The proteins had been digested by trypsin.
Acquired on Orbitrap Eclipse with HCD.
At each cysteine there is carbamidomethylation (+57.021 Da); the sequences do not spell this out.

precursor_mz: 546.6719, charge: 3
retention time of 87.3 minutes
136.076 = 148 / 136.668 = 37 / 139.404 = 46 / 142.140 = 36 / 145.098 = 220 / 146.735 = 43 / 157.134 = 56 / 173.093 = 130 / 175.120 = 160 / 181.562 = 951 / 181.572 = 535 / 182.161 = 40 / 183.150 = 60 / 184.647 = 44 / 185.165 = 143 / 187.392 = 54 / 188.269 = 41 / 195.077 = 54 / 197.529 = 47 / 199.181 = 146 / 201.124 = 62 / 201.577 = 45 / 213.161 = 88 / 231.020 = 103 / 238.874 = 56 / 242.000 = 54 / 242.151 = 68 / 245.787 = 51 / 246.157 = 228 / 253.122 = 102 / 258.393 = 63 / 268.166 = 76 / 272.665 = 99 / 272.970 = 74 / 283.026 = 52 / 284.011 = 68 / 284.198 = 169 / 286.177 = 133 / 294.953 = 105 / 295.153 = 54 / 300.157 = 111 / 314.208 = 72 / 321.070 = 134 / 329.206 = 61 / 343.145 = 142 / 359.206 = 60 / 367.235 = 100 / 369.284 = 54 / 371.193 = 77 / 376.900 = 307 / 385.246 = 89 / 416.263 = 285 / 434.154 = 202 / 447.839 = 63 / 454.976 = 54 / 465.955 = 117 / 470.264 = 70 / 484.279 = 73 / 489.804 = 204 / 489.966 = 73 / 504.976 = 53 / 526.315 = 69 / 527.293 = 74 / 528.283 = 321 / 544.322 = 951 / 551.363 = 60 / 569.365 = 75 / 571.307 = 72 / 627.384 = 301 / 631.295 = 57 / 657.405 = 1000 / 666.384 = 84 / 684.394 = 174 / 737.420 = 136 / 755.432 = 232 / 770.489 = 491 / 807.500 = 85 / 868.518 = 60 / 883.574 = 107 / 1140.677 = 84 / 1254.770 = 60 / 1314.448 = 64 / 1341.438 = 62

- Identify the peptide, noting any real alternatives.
  TALVLADALLIQK(+42.01)AR
Confidence: 0.99

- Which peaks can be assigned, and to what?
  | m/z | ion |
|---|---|
| 175.120 | y1 |
| 246.157 | y2 |
| 416.263 | y3 |
| 544.322 | y4 |
| 272.665 | y4^2 |
| 657.405 | y5 |
| 329.206 | y5^2 |
| 770.489 | y6 |
| 883.574 | y7 |
| 1140.677 | y10 |
| 627.384 | y11^2 |
| 173.093 | b2 |
| 286.177 | b3 |
| 385.246 | b4 |
| 569.365 | b6 |
| 684.394 | b7 |
| 755.432 | b8 |
| 868.518 | b9 |
| 527.293 | y4-NH3 |
| 526.315 | y9-H2O^2 |
| 268.166 | b3-H2O |
| 367.235 | b4-H2O |
| 666.384 | b7-H2O |
| 737.420 | b8-H2O |
| 145.098 | a2 |
| 185.165 | internal LV-CO |
| 213.161 | internal LV |
| 242.151 | internal IQ |
| 284.198 | internal ALV |
| 300.157 | internal LAD |
| 371.193 | internal LADA |

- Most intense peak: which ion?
  m/z 657.405 is assigned as y5, that is, the last 5 residues (IQKAR), charge 1+.

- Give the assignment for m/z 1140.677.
  The peak at m/z 1140.677 belongs to y10, i.e. the last 10 residues (ADALLIQKAR), charge 1+.